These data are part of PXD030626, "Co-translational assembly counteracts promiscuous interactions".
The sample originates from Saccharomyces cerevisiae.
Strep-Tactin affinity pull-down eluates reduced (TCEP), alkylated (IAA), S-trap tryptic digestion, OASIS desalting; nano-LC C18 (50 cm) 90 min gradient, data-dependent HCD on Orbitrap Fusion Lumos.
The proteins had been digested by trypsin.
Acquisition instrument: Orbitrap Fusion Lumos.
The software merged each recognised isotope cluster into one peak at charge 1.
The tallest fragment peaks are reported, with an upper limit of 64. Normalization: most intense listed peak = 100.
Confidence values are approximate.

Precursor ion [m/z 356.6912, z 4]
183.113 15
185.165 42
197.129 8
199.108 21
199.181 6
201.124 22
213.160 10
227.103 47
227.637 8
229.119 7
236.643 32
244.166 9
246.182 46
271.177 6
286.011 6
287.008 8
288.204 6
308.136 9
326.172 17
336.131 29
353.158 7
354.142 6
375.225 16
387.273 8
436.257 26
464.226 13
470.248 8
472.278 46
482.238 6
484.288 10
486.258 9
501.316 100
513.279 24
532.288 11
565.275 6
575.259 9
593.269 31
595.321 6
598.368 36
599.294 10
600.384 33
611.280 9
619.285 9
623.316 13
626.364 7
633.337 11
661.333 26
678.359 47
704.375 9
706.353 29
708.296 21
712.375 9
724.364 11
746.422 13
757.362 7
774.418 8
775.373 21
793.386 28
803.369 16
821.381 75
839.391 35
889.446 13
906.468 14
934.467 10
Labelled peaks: 246.18 [y2]; 375.23 [y3]; 472.28 [y4]; 236.64 [y4^2+]; 354.14 [b3]; 482.24 [b4]; 611.28 [b5]; 724.36 [b6]; 839.39 [b7]; 227.64 [y4-18^2+]; 336.13 [b3-18]; 464.23 [b4-18]; 593.27 [b5-18]; 706.35 [b6-18]; 821.38 [b7-18]; 934.47 [b8-18]; 712.38 [prec^2+]; 326.17 [int(DLP)]; 486.26 [int(KELD)]
Match: ESHKELDLPEVK - 0.99
Calculated mass: 1422.7355 Da | Backbone bonds with an ion: 8 of 11 | From protein: DNA-directed RNA polymerase I subunit RPA43 (RPA43, P46669) | Protein's organism: Saccharomyces cerevisiae | Order taken from the database: E1-H3, V11-K12